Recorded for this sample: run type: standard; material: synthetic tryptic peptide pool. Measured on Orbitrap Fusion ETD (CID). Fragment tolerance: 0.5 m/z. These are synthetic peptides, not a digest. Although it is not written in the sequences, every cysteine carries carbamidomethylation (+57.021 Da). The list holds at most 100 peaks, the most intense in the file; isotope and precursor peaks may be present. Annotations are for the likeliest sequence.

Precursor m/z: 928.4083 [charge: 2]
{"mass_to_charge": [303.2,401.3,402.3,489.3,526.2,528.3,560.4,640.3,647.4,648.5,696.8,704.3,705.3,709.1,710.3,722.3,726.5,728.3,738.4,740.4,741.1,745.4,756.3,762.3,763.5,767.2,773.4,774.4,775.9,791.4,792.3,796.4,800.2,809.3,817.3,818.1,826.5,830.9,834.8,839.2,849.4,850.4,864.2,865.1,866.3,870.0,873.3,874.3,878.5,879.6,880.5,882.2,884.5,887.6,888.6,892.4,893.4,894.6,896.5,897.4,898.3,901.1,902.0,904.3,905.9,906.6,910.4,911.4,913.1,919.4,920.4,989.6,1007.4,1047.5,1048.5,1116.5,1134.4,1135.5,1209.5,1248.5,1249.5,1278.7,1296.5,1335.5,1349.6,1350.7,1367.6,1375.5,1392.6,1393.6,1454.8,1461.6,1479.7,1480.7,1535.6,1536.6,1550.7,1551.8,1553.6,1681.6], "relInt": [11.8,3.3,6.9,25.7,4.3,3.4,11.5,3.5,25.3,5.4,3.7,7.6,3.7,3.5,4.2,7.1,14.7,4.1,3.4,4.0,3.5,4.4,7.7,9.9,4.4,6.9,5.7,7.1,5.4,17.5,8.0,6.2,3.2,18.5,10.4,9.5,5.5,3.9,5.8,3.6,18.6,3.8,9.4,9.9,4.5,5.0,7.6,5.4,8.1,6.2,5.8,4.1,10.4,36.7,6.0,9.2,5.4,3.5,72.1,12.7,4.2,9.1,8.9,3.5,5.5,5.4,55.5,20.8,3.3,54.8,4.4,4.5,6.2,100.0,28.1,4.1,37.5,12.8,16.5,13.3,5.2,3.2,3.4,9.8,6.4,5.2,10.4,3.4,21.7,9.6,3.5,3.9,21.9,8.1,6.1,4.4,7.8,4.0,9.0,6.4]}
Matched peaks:
303.2 → y2
402.3 → y3
489.3 → y4
560.4 → y5
647.4 → y6
648.5 → y6 isotope
696.8 → y14++
704.3 → b8-H2O
722.3 → b8
740.4 → y15++
745.4 → y7-NH3
762.3 → y7
775.9 → y16++
791.4 → b9-H2O
809.3 → b9
826.5 → y17++
849.4 → y8
850.4 → y8 isotope
919.4 → prec-H2O++
989.6 → b11-H2O
1007.4 → b11
1047.5 → y10
1048.5 → y10 isotope
1116.5 → y11-H2O
1134.4 → y11
1135.5 → y11 isotope
1209.5 → b13
1248.5 → y12
1249.5 → y12 isotope
1296.5 → b14
1335.5 → y13
1349.6 → b15-H2O
1350.7 → b15-H2O isotope
1367.6 → b15
1392.6 → y14
1393.6 → y14 isotope
1461.6 → y15-H2O
1479.7 → y15
1480.7 → y15 isotope
1535.6 → b17-H2O
1550.7 → y16
1551.8 → y16 isotope
1553.6 → b17
Likeliest peptide: M(ox)GTASGSNSPTSDSASVQR, firm, 99%
Theoretical neutral mass: 1854.8014 Da
Intensity explained: 55%
Backbone bonds with an ion: 15 of 18